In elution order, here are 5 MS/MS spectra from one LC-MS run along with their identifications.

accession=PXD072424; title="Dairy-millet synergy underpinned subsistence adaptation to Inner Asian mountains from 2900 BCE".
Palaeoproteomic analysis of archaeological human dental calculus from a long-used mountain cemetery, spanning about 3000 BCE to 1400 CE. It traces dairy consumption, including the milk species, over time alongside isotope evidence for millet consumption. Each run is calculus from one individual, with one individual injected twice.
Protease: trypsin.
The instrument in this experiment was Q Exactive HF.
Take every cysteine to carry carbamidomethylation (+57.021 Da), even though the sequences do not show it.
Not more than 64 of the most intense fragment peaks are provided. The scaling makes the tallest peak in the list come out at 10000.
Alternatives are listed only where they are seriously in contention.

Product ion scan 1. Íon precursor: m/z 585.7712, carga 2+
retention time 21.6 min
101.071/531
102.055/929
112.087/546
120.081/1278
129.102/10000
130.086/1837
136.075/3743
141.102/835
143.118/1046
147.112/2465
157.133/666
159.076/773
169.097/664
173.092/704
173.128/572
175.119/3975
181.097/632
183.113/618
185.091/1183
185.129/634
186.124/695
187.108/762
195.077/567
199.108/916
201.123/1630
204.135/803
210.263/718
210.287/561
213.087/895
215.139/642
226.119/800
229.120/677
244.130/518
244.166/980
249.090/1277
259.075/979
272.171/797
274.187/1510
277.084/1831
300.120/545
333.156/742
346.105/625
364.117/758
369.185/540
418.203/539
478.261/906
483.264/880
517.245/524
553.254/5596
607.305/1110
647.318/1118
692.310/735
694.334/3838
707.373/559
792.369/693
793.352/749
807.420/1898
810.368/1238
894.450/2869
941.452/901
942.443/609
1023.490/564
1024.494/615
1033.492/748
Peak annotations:
ion	m/z
y1 +R	175.119
y4 +TTT	478.261
y5 +E	607.305
y6 +S	694.334
y7 +L	807.420
y8 +S	894.450
y9 +E	1023.490
b2 +M[Oxidation]E	277.084
b3 +S	364.117
b2-CH4SO	213.087
b2-H2O	259.075
b3-CH4SO	300.120
b3-H2O	346.105
a2	249.090
immonium E	102.055
immonium R-NH3	112.087
y9 iso1	1024.494
Top candidate: M[Oxidation]ESLSETTTR [99%]
Elemental formula: C45H79N13O21S
Precursor mass error: +3.8 ppm
Bond coverage: 7 of 9

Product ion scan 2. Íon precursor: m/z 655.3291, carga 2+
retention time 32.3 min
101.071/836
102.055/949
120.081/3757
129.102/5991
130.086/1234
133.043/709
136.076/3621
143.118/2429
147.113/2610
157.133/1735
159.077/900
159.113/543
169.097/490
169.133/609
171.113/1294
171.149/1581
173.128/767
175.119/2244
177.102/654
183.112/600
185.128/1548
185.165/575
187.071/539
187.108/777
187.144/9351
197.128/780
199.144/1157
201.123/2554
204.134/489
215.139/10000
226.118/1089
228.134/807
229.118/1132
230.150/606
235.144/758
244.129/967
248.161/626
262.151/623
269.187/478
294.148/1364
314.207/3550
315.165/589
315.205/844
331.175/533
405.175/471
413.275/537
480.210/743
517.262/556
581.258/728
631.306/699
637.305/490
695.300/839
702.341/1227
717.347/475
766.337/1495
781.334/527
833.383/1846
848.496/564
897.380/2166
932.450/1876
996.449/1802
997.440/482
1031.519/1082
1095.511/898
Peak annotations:
ion	m/z
y1 +K	147.113
y2 +M[Oxidation]	294.148
y4 +GE	480.210
y5 +T	581.258
y6 +N	695.300
y7 +A	766.337
y8 +M	897.380
y9 +V	996.449
y10 +V	1095.511
b2 +TL	215.139
b3 +V	314.207
b4 +V	413.275
y1-H2O	129.102
y1-NH3	130.086
y2-CH4SO	230.150
y3-H2O	405.175
y5-CH4SO	517.262
y6-CH4SO	631.306
y7-CH4SO	702.341
y8-CH4SO	833.383
y9-CH4SO	932.450
y10-CH4SO	1031.519
b2-H2O	197.128
a2	187.144
internal-TG	159.077
internal-VV-CO	171.149
internal-GE	187.071
internal-VV	199.144
immonium E	102.055
Top candidate: TLVVMANTGEM[Oxidation]K [99%]
Elemental formula: C54H96N14O19S2
Precursor mass error: +1.4 ppm
Bond coverage: 9 of 11

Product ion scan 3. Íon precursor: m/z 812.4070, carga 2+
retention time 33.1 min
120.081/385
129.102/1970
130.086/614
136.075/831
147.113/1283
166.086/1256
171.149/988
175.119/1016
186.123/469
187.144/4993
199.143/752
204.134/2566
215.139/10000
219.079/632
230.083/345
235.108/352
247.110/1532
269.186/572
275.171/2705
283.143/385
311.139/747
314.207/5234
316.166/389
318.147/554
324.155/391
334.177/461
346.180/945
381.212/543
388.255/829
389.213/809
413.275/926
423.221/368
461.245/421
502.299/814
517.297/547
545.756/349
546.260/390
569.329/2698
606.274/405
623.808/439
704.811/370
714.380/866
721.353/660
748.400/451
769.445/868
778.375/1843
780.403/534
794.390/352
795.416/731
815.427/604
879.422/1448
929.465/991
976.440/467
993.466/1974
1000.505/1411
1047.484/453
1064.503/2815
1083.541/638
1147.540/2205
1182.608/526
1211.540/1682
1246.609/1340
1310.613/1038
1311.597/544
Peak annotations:
ion	m/z
y1 +K	147.113
y2 +G	204.134
y3 +A	275.171
y4 +L	388.255
y5 +E	517.297
y7 +GM[Oxidation]	721.353
y8 +G	778.375
y9 +T	879.422
y10 +N	993.466
y11 +A	1064.503
y12 +M[Oxidation]	1211.540
y12^2	606.274
y13 +V	1310.613
b2 +TL	215.139
b3 +V	314.207
b4 +V	413.275
y1-H2O	129.102
y1-NH3	130.086
y2-H2O	186.123
y8-CH4SO	714.380
y9-CH4SO	815.427
y10-CH4SO	929.465
y10-NH3	976.440
y11-CH4SO	1000.505
y11-NH3	1047.484
y12-CH4SO	1147.540
y13-CH4SO	1246.609
a2	187.144
prec-CH4SO^2	780.403
internal-VV-CO	171.149
internal-VV	199.143
internal-M[Oxidation]A	219.079
internal-VM[Oxidation]	247.110
internal-VM[Oxidation]A	318.147
internal-VVM[Oxidation]	346.180
Top candidate: TLVVM[Oxidation]ANTGGM[Oxidation]ELAGK [99%]
Elemental formula: C67H118N18O24S2
Precursor mass error: -0.8 ppm
Bond coverage: 13 of 15

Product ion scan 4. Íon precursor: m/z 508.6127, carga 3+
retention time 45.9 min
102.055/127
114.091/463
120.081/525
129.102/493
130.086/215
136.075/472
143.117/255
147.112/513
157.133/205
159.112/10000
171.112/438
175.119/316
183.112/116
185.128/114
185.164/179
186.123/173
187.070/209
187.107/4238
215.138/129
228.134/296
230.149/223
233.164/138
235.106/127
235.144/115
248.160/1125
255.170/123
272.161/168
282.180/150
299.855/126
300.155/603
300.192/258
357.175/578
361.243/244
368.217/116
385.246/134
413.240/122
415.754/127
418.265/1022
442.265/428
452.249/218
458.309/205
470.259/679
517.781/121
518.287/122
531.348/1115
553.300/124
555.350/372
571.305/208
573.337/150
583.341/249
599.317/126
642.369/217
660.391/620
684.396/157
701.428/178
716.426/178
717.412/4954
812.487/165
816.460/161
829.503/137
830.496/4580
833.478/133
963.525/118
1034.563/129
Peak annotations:
ion	m/z
y1 +R	175.119
y4 +GIL	458.309
y5 +D	573.337
y6 +K	701.428
y7 +D	816.460
y8 +F	963.525
y9 +A	1034.563
y9^2	517.781
y10^2 +Y	599.317
b2 +LN	228.134
immonium F	120.081
immonium Y	136.075
y9^2 iso1	518.287
Top candidate: LNVYAFDKDGILR [90%]
Elemental formula: C70H110N18O20
Precursor mass error: +1.2 ppm
Bond coverage: 9 of 12

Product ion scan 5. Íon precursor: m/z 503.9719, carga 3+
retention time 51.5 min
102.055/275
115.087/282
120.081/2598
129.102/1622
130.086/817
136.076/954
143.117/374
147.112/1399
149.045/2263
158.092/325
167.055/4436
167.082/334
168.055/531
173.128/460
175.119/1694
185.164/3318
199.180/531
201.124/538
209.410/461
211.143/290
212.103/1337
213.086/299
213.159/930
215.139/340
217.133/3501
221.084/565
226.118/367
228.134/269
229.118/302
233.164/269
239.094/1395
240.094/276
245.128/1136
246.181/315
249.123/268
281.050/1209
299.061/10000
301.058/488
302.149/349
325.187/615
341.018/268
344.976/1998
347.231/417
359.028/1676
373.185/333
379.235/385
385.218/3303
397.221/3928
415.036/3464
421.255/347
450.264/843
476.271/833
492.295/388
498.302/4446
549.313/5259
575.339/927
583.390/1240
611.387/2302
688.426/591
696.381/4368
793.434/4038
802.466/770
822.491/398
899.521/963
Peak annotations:
ion	m/z
y1 +K	147.112
y2 +V	246.181
y3 +T	347.231
y4 +E	476.271
y5 +V	575.339
y6 +L	688.426
y7 +N	802.466
y8 +P	899.521
y8^2	450.264
b3 +RLD	385.218
b4 +L	498.302
b5 +I	611.387
b7 +PN	822.491
y1-H2O	129.102
y1-NH3	130.086
a5	583.390
internal-IPN	325.187
immonium E	102.055
Top candidate: RLDLIPNLVETVK [99%]
Elemental formula: C68H120N18O20
Precursor mass error: +0.8 ppm
Bond coverage: 10 of 12